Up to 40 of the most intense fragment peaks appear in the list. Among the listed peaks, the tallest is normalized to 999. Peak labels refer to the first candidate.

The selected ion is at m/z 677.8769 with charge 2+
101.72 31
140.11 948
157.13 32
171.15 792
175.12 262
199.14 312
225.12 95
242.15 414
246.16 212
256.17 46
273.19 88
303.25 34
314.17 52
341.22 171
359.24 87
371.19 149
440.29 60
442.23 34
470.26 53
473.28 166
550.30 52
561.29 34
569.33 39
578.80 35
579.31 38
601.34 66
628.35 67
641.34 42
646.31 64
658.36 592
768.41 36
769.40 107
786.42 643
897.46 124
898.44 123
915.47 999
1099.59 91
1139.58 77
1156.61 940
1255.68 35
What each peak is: 175.12 is y(1), 246.16 is y(2), 359.24 is y(3), 473.28 is y(4), 601.34 is y(5), 658.36 is y(6), 786.42 is y(7), 915.47 is y(8), 1099.59 is y(9), 550.30 is y(9)++, 1156.61 is y(10), 578.80 is y(10)++, 1255.68 is y(11), 199.14 is b(2), 256.17 is b(3), 440.29 is b(4), 569.33 is b(5), 641.34 is y(6)-NH3, 769.40 is y(7)-NH3, 897.46 is y(8)-H2O, 898.44 is y(8)-NH3, 1139.58 is y(10)-NH3, 171.15 is a(2), 242.15 is internal GK[+56.0262], 314.17 is internal K[+56.0262]E, 341.22 is internal VGK[+56.0262], 371.19 is internal GK[+56.0262]E, 442.23 is internal K[+56.0262]EQ, 470.26 is internal VGK[+56.0262]E
Interpretation: VVGK[+56.0262]EQGQNLAR
Conf.: high
Not ruled out: none found
Molecular formula: C57H99N19O19; Calculated monoisotopic mass: 1353.7365 Da; Mass error: +2.1 ppm; Cleavages seen: 11 of 11

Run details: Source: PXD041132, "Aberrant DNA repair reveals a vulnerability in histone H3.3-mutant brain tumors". Organism: Homo sapiens. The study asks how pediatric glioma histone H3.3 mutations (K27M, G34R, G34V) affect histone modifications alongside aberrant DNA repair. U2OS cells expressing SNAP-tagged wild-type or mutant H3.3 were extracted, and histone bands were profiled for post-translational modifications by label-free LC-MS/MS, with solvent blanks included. Sample conditions: strain: U2OS; material: cells (histone gel bands from total extract). Proteins were proteolysed with trypsin. Instrument = Q Exactive HF; fragmentation = HCD.